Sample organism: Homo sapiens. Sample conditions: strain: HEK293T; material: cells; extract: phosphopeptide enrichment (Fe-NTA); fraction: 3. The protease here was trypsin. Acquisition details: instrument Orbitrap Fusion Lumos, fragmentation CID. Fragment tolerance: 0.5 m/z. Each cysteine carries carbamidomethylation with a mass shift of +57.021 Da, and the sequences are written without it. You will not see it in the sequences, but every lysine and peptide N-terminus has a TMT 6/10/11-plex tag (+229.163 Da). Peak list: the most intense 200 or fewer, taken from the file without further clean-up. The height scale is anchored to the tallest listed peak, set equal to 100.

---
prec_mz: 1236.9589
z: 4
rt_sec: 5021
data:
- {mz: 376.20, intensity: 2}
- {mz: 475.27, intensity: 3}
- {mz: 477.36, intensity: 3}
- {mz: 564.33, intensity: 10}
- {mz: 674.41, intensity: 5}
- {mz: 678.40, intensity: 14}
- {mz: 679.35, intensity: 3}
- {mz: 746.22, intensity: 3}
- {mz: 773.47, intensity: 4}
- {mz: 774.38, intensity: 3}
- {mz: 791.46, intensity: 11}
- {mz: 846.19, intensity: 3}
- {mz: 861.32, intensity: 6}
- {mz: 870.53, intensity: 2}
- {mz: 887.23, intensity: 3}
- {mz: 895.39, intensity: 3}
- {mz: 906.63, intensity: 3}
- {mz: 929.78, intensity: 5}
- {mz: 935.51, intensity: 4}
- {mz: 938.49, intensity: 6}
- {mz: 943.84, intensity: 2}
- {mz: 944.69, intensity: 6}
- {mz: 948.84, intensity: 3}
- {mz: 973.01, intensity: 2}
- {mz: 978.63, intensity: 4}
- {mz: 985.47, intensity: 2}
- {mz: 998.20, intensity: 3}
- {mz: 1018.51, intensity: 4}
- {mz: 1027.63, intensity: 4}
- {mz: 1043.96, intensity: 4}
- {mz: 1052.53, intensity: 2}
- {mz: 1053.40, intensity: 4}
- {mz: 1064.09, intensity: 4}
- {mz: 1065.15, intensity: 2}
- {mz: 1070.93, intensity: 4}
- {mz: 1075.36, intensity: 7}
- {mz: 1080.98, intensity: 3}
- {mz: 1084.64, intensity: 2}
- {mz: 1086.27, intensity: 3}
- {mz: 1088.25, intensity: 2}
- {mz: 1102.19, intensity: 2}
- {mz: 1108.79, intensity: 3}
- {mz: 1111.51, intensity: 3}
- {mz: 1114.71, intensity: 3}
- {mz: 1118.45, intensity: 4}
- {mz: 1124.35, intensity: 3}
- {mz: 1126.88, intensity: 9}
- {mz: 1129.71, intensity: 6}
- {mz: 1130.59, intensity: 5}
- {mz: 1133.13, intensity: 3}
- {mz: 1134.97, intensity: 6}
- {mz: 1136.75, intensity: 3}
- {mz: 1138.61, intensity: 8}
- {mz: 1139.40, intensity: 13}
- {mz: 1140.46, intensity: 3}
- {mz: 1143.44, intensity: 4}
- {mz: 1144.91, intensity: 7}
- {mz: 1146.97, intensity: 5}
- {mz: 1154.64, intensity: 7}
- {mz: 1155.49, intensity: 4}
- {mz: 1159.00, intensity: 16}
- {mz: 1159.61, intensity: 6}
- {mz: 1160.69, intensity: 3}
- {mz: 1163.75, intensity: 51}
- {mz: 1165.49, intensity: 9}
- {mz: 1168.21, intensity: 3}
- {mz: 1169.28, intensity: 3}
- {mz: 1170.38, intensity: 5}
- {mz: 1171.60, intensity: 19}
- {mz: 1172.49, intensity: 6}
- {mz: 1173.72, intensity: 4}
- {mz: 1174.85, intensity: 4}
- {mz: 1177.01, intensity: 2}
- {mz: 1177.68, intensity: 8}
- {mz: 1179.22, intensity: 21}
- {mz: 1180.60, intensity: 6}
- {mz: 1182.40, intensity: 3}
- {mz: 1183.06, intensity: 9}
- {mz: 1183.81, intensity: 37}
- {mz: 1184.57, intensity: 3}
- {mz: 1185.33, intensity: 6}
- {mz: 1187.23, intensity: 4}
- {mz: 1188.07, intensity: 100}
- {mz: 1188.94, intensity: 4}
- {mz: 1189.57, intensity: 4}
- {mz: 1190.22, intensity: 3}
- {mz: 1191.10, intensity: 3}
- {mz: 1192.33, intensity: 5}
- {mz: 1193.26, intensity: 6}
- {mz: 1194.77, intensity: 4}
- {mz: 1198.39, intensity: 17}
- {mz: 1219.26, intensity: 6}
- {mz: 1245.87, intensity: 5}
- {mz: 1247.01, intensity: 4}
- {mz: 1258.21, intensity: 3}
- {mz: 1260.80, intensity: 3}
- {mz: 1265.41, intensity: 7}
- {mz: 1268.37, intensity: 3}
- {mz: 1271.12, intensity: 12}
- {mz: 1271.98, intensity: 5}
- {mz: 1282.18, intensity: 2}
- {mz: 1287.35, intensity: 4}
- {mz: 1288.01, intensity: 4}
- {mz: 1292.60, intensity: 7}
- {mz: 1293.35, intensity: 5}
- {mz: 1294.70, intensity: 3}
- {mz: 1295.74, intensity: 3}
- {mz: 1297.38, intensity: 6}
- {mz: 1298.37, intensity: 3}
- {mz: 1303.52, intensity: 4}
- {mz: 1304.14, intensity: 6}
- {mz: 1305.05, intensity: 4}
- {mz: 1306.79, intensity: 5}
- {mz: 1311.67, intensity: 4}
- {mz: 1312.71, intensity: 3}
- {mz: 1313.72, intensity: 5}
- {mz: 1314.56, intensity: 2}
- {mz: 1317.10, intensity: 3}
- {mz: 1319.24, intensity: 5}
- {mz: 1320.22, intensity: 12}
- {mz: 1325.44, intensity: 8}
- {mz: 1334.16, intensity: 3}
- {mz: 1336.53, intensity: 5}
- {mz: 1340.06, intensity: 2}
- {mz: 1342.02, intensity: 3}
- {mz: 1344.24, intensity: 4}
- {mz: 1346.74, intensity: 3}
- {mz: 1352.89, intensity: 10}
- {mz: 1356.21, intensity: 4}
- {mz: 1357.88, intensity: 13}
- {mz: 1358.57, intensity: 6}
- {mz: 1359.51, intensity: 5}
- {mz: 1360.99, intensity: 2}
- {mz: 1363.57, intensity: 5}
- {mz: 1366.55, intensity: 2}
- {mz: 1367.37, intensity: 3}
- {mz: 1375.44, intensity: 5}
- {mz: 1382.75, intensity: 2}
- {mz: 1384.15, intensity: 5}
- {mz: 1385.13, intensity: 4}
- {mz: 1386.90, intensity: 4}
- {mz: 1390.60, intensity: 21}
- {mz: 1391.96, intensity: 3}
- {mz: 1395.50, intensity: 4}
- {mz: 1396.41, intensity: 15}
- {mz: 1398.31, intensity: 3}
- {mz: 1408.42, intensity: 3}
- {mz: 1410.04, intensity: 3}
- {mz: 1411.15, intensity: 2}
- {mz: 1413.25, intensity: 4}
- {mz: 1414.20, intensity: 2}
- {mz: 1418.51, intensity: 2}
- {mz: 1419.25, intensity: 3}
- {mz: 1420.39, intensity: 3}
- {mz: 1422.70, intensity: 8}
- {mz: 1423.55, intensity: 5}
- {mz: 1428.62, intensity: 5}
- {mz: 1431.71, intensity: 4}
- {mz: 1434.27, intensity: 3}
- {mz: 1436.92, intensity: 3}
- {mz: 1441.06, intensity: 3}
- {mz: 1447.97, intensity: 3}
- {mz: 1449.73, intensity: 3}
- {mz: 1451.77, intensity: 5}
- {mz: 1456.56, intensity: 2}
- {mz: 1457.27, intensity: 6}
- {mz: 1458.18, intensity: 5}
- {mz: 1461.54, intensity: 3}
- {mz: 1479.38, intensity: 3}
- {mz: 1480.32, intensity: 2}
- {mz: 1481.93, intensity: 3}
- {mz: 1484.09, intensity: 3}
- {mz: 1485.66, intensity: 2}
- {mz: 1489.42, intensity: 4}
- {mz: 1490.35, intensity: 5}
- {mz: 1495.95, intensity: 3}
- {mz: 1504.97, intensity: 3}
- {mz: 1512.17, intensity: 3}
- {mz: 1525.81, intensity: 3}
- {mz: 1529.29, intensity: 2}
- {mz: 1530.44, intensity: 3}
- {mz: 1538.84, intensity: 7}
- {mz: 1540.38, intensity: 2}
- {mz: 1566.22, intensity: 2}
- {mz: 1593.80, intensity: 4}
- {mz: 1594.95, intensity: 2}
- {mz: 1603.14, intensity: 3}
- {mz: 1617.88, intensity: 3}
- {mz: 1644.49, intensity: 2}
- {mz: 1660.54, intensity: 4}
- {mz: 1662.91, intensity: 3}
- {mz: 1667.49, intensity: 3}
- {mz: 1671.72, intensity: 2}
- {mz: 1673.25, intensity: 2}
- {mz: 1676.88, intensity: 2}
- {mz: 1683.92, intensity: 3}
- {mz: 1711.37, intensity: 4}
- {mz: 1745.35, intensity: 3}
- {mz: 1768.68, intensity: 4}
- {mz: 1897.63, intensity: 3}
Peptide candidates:
#1 EEEEDEKS[Phospho]EEDS[Phospho]S[Phospho]DHDENEDEFS[Phospho]DEEDFLNSTK: fair
Precursor neutral mass: 4943.806 Da
Fragment assignments: y1 at 376.20; y2 at 477.36; y3 at 564.33; y4 at 678.40; y4 isotope at 679.35; y5 at 791.46; b5 at 861.32; y6 at 938.49; y25-18(3+) at 1138.61; y8-17 at 1165.49; y17(2+) at 1179.22; y9 at 1311.67; y9 isotope at 1312.71; b28-98(3+) at 1352.89; b29-98(3+) at 1390.60